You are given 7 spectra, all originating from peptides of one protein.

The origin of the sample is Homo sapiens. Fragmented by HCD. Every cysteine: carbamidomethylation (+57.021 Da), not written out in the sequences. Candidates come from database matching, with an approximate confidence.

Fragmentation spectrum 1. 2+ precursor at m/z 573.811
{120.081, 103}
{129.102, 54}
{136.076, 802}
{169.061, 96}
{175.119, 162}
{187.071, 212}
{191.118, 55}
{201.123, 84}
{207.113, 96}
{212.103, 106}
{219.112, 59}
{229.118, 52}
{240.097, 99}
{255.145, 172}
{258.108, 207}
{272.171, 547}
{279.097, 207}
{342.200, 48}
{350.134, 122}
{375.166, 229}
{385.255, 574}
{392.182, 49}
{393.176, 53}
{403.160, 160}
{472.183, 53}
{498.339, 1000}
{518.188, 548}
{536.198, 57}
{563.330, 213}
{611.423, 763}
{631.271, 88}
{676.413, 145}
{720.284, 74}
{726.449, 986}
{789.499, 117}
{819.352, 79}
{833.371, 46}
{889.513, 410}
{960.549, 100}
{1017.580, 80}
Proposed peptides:
1. EGAYDIILPR 0.99
Marked peaks: 175.119 is y(1); 272.171 is y(2); 385.255 is y(3); 498.339 is y(4); 611.423 is y(5); 726.449 is y(6); 889.513 is y(7); 960.549 is y(8); 1017.580 is y(9); 187.071 is b(2); 258.108 is b(3); 536.198 is b(5); 255.145 is y(2)-NH3; 169.061 is b(2)-H2O; 240.097 is b(3)-H2O; 403.160 is b(4)-H2O; 518.188 is b(5)-H2O; 631.271 is b(6)-H2O; 201.123 is int(DI-CO); 229.118 is int(DI); 279.097 is int(YD); 342.200 is int(DII); 350.134 is int(AYD); 392.182 is int(YDI); 136.076 is Y immonium

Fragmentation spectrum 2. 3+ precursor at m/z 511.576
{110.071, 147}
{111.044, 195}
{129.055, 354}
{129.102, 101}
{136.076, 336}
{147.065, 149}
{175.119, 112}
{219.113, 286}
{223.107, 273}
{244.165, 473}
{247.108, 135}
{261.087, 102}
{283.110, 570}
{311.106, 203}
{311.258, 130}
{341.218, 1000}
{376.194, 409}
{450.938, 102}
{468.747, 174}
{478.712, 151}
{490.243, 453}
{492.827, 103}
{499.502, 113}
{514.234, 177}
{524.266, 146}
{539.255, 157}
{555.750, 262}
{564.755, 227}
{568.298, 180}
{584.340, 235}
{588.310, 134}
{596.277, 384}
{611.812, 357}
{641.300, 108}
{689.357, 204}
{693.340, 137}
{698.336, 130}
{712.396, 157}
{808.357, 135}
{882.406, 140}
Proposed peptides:
1. M(ox)YSAQSHQAATPPK 0.99
Marked peaks: 244.165 is y(2); 341.218 is y(3); 584.340 is y(6); 712.396 is y(7); 468.747 is y(9) 2+; 568.298 is y(11) 2+; 611.812 is y(12) 2+; 693.340 is y(13) 2+; 311.106 is b(2); 129.102 is y(1)-H2O; 524.266 is y(10)-NH3 2+; 247.108 is b(2)-CH4SO; 283.110 is a(2); 490.243 is parent-CH4SO 3+; 110.071 is H immonium; 136.076 is Y immonium

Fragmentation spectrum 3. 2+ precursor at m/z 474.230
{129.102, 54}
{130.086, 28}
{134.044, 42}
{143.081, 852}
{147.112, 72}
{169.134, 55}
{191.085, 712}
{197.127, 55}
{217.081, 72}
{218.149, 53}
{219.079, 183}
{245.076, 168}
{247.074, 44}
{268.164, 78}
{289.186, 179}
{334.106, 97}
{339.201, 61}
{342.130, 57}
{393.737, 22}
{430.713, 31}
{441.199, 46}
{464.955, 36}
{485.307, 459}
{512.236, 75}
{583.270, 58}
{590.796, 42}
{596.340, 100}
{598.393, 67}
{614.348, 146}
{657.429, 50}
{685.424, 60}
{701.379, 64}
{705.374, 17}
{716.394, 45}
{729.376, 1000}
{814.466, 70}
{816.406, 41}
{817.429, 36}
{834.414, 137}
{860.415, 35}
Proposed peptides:
1. SMDEPVAAK 0.99
Marked peaks: 147.112 is y(1); 218.149 is y(2); 289.186 is y(3); 485.307 is y(5); 614.348 is y(6); 729.376 is y(7); 860.415 is y(8); 430.713 is y(8) 2+; 219.079 is b(2); 334.106 is b(3); 129.102 is y(1)-H2O; 130.086 is y(1)-NH3; 596.340 is y(6)-H2O; 191.085 is a(2); 143.081 is int(AA); 169.134 is int(PV-CO); 197.127 is int(PV); 217.081 is int(DE-CO); 245.076 is int(DE); 247.074 is int(MD); 268.164 is int(PVA); 339.201 is int(PVAA); 342.130 is int(DEP); 441.199 is int(DEPV)

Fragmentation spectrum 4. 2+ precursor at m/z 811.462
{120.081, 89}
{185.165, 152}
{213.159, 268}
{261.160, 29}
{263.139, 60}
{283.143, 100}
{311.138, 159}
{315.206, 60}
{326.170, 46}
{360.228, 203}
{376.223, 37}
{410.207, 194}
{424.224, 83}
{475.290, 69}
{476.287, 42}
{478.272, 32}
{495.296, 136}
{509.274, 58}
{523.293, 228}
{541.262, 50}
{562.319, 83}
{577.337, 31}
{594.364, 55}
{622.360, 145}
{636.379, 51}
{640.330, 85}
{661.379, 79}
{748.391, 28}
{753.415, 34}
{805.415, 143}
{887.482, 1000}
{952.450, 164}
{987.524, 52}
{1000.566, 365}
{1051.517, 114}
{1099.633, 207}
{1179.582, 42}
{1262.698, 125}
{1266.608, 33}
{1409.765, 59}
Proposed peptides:
1. VLFYVIPEVSQVTK 0.99
Marked peaks: 475.290 is y(4); 562.319 is y(5); 887.482 is y(8); 1000.566 is y(9); 1099.633 is y(10); 1262.698 is y(11); 1409.765 is y(12); 213.159 is b(2); 360.228 is b(3); 523.293 is b(4); 622.360 is b(5); 753.415 is y(13)-NH3 2+; 185.165 is a(2); 495.296 is a(4); 594.364 is a(5); 261.160 is int(LF); 263.139 is int(YV); 283.143 is int(FY-CO); 311.138 is int(FY); 326.170 is int(PEV); 376.223 is int(YVI); 410.207 is int(FYV); 424.224 is int(LFY); 541.262 is int(PEVSQ); 640.330 is int(PEVSQV); 120.081 is F immonium

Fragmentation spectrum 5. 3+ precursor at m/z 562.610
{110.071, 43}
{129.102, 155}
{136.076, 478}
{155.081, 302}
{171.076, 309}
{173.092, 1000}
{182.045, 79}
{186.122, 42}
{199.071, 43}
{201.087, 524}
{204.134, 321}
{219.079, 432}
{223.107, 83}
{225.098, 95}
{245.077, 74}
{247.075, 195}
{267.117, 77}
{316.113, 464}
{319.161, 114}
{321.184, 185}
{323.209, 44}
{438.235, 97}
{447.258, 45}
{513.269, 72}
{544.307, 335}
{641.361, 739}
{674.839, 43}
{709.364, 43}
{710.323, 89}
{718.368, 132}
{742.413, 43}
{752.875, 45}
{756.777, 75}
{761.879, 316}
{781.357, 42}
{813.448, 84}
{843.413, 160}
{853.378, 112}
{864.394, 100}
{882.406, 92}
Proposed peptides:
1. YSAQSHQAATPPKDGK 0.99
Marked peaks: 204.134 is y(2); 319.161 is y(3); 447.258 is y(4); 544.307 is y(5); 641.361 is y(6); 321.184 is y(6) 2+; 742.413 is y(7); 813.448 is y(8); 718.368 is y(14) 2+; 761.879 is y(15) 2+; 129.102 is y(1)-H2O; 186.122 is y(2)-H2O; 709.364 is y(14)-H2O 2+; 752.875 is y(15)-H2O 2+; 223.107 is a(2); 843.413 is parent 2+; 323.209 is int(PPK); 438.235 is int(PPKD); 110.071 is H immonium; 136.076 is Y immonium

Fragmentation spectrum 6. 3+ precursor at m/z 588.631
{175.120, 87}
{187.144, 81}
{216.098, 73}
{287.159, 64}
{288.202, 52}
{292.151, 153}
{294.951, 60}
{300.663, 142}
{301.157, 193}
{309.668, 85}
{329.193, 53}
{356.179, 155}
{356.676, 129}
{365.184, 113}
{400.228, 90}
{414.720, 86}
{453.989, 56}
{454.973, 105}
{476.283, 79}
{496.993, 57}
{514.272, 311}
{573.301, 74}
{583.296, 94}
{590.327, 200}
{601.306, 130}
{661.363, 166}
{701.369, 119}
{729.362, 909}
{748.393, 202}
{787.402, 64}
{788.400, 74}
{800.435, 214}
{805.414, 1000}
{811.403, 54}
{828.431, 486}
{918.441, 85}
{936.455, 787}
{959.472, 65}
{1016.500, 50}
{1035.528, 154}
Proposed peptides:
1. RATANSQVMGSANSTLR 0.99
Marked peaks: 175.120 is y(1); 288.202 is y(2); 476.283 is y(4); 590.327 is y(5); 661.363 is y(6); 748.393 is y(7); 805.414 is y(8); 936.455 is y(9); 1035.528 is y(10); 329.193 is b(3); 400.228 is b(4); 514.272 is b(5); 601.306 is b(6); 301.157 is b(6) 2+; 729.362 is b(7); 365.184 is b(7) 2+; 828.431 is b(8); 414.720 is b(8) 2+; 959.472 is b(9); 1016.500 is b(10); 573.301 is y(5)-NH3; 787.402 is y(8)-H2O; 918.441 is y(9)-H2O; 583.296 is b(6)-H2O; 292.151 is b(6)-H2O 2+; 356.179 is b(7)-H2O 2+; 356.676 is b(7)-NH3 2+; 811.403 is b(8)-NH3; 701.369 is a(7); 800.435 is a(8); 216.098 is int(SQ)

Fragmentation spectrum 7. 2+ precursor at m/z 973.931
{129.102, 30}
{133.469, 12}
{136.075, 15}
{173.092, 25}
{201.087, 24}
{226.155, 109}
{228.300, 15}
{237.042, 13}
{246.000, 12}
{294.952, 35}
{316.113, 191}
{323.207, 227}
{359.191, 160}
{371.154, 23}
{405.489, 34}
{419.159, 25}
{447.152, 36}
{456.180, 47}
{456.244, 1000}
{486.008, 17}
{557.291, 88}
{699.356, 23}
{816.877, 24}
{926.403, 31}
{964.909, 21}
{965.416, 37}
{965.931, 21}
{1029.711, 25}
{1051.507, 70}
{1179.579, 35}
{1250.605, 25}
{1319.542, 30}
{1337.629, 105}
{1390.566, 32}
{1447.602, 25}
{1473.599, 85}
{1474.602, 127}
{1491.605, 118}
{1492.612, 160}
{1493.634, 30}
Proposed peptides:
1. AEDMYSAQSHQAATPPKD 0.99
Marked peaks: 359.191 is y(3); 456.244 is y(4); 557.291 is y(5); 699.356 is y(7); 1051.507 is y(10); 1179.579 is y(11); 1250.605 is y(12); 1337.629 is y(13); 201.087 is b(2); 316.113 is b(3); 447.152 is b(4); 1319.542 is b(12); 1390.566 is b(13); 1491.605 is b(14); 1473.599 is b(14)-H2O; 1474.602 is b(14)-NH3; 173.092 is a(2); 419.159 is a(4); 964.909 is parent-H2O 2+; 965.416 is parent-NH3 2+; 226.155 is int(PK); 323.207 is int(PPK); 136.075 is Y immonium; 1492.612 is b(14) isotope

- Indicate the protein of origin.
  G-protein coupled receptor family C group 5 member C (GPRC5C, Q9NQ84).

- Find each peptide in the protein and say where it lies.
  VLFYVIPEVSQVTK (292-305), SMDEPVAAK (344-352), EGAYDIILPR (384-393), RATANSQVMGSANSTLR (393-409), AEDMYSAQSHQAATPPKD (410-427), MYSAQSHQAATPPK (413-426), YSAQSHQAATPPKDGK (414-429).

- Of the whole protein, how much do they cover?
  16% coverage, from 69 of 441 residues.